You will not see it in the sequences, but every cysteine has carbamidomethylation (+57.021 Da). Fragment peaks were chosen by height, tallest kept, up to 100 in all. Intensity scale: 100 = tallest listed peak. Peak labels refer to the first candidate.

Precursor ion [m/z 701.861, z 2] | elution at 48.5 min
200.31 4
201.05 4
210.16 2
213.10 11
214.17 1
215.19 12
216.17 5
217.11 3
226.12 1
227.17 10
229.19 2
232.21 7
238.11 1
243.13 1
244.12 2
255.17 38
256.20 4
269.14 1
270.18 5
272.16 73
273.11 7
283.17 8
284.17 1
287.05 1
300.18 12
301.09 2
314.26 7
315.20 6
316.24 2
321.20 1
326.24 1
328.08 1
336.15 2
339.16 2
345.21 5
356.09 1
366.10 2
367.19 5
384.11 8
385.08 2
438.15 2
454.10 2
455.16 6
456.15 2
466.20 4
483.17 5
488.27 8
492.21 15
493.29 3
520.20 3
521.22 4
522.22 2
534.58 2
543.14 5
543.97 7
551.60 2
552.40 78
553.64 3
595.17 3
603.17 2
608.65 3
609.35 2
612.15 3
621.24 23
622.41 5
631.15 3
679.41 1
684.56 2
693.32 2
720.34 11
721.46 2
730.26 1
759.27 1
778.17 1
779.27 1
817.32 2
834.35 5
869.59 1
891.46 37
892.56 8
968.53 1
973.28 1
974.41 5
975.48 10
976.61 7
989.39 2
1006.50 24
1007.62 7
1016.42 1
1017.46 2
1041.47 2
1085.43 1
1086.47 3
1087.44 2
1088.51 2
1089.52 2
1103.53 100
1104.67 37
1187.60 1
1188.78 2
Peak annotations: y2 = 232.21, y3 = 345.21, y4 = 492.21, y5 = 621.24, y6 = 720.34, y7 = 834.35, y8 = 891.46, y9 = 1006.50, y10 = 1103.53, y10^2 = 552.40, b2 = 300.18, y2-NH3 = 215.19, y9-NH3 = 989.39, y10-NH3 = 1086.47, b2-NH3 = 283.17, a2 = 272.16, y4 13C = 493.29, y5 13C = 622.41, y6 13C = 721.46, y8 13C = 892.56, y9 13C = 1007.62, y10-NH3 13C = 1087.44, y10 13C = 1104.67
First choice: WLPDGNVEFLGR (confident)
Mods: none
Matched intensity: 64%
Bond coverage: 9 of 11
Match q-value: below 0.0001

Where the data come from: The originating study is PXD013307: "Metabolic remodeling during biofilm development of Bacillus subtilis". Sampled organism(s): Bacillus subtilis subsp. subtilis NCIB 3610 = ATCC 6051 = DSM 10. Sample details: strain: NCIB 3610; material: pellicle biofilm cells; time: 28 h. The protease here was trypsin. Fragmentation | HCD. MS2 resolution: low (0.5 m/z tolerance).